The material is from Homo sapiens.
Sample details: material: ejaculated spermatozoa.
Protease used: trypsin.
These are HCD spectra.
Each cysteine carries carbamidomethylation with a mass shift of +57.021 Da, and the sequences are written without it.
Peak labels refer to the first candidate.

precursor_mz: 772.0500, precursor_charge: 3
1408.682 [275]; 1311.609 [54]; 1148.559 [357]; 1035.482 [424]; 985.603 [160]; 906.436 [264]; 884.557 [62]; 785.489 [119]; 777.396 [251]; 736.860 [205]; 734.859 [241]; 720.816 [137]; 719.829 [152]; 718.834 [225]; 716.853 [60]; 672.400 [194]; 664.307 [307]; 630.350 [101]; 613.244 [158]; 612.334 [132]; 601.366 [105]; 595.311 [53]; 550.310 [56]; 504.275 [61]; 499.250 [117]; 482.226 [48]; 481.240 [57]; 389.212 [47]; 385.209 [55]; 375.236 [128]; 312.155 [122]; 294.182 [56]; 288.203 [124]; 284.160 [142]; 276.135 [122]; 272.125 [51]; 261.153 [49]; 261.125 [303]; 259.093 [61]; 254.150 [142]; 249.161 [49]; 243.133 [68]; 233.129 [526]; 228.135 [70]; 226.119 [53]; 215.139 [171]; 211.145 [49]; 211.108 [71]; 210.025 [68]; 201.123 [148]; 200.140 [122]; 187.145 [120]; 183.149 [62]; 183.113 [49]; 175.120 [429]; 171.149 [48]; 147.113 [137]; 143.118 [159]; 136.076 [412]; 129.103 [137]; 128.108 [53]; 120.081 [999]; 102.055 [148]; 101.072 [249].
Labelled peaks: 175.120 y1 +R, 288.203 y2 +L, 375.236 y3 +S, 504.275 y4 +E, 664.307 y5 +C, 777.396 y6 +I, 906.436 y7 +E, 1035.482 y8 +E, 1148.559 y9 +I, 1311.609 y10 +Y, 1408.682 y11 +P, 228.135 b2 +QV, 630.350 b6, 211.108 b2-NH3, 312.155 b3-NH3, 499.250 b5-H2O, 612.334 b6-H2O, 101.072 a1, 200.140 a2, 183.113 internal VT-H2O, 187.145 internal TL-CO, 201.123 internal VT, 215.139 internal TL, 226.119 internal QP, 233.129 internal PY-CO, 243.133 internal IE, 259.093 internal EE, 261.125 internal PY, 276.135 internal FQ, 102.055 immonium E, 120.081 immonium F, 136.076 immonium Y
Matches:
1. QVTSTLFQPYIEEICESLR at M+1 [toss-up]
2. QVTSTLFQ(+0.98)PYIEEICESLR [long shot]
Either deamidation, or the instrument picked a heavier isotope.
Species: Homo sapiens